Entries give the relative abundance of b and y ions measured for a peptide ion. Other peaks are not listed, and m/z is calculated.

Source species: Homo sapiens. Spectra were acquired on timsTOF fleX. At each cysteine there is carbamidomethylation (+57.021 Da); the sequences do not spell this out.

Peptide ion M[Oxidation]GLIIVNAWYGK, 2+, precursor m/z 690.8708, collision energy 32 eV
  738.357|100 y6
  431.232|66 b4
  950.509|37 y8
  837.425|31 y7
  318.148|23 b3
  553.277|19 y4
  828.465|17 b8
  544.316|16 b5
  1063.594|11 y9

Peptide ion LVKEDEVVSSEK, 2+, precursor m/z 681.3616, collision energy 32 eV
  1021.468|100 y9
  892.426|82 y8
  1086.568|80 b10
  813.435|72 b7
  648.356|65 y6
  450.219|60 y4
  1149.563|58 y10
  470.297|57 b4
  912.504|52 b8
  549.288|45 y5
  999.536|43 b9
  585.324|23 b5
  777.399|14 y7

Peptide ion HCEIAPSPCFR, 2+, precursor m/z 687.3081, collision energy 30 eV
  795.345|100 b7
  298.097|76 b2
  763.356|65 y6
  540.224|61 b4
  1076.519|61 y9
  834.393|52 y7
  947.477|28 y8
  1236.550|24 y10

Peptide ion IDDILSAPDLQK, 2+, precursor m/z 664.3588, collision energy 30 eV
  758.404|100 y7
  600.335|86 y5
  871.488|84 y8
  570.313|60 b5
  728.383|52 b7
  984.572|51 y9
  344.145|49 b3
  457.229|48 b4
  657.345|45 b6
  671.372|37 y6
  1214.626|32 y11
  1099.599|25 y10
  503.282|24 y4
  1053.546|6 b10

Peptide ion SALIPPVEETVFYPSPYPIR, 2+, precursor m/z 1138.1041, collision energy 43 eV
  1139.588|100 y9
  645.372|80 y5
  385.245|69 b4
  385.256|30 y3
  732.404|15 y6

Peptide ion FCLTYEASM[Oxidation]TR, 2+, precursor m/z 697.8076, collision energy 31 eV
  510.234|100 y4
  581.271|100 y5
  685.301|92 b5
  710.314|81 y6
  873.377|81 y7
  308.106|80 b2
  1119.448|76 b9
  814.344|69 b6
  974.425|66 y8
  1247.539|63 y10
  885.381|53 b7
  1087.509|44 y9
  522.238|37 b4

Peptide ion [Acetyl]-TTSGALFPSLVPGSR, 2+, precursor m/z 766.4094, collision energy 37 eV
  812.462|100 y8
  460.204|81 b5
  416.225|37 y4
  959.531|36 y9
  720.356|35 b7
  573.288|27 b6
  1072.615|26 y10
  389.167|23 b4
  628.378|23 y6
  515.294|23 y5
  817.409|21 b8
  1143.652|17 y11
  1287.706|17 y13
  1116.594|15 b11
  715.410|12 y7
  904.441|11 b9
  1017.525|11 b10
  1200.674|11 y12